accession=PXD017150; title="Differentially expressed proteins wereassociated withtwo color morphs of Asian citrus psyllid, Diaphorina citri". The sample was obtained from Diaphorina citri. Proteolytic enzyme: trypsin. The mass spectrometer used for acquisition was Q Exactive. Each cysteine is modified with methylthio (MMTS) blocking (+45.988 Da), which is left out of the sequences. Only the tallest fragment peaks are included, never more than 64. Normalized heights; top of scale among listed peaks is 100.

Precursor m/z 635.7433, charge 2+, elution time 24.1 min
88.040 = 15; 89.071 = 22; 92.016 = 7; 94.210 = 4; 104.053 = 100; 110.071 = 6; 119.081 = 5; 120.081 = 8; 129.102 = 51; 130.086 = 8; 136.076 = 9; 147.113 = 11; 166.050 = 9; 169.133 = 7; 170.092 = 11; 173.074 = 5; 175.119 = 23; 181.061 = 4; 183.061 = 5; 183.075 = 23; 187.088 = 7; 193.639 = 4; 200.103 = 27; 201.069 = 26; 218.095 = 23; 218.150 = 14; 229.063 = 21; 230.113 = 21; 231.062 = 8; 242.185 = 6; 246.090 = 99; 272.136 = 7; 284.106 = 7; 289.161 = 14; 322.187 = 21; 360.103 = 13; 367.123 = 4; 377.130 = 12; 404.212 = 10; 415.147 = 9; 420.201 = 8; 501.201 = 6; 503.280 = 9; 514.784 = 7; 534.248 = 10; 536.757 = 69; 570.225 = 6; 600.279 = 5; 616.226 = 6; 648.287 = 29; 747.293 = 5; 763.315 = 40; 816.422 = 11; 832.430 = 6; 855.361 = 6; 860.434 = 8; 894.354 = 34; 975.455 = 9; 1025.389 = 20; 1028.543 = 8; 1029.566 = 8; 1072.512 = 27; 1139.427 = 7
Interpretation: MNMMDNNMNR [firm]
Modified residues: none; Elemental formula: C46H79N17O17S4; Error: -0.2 ppm; Backbone bonds with an ion: 9 of 9; Protein: Uncharacterized protein MAL13P1.336-like (LOC103523358, A0A3Q0JK32); Residues the ladder does not order: none
Fragment matches: 175.12 (y1); 289.16 (y2); 420.20 (y3); 534.25 (y4); 648.29 (y5); 763.32 (y6); 894.35 (y7); 1025.39 (y8); 1139.43 (y9); 570.23 (y9²⁺); 246.09 (b2); 377.13 (b3); 272.14 (y2-NH3); 229.06 (b2-NH3); 360.10 (b3-NH3); 218.10 (a2); 88.04 (D immonium); 104.05 (M immonium)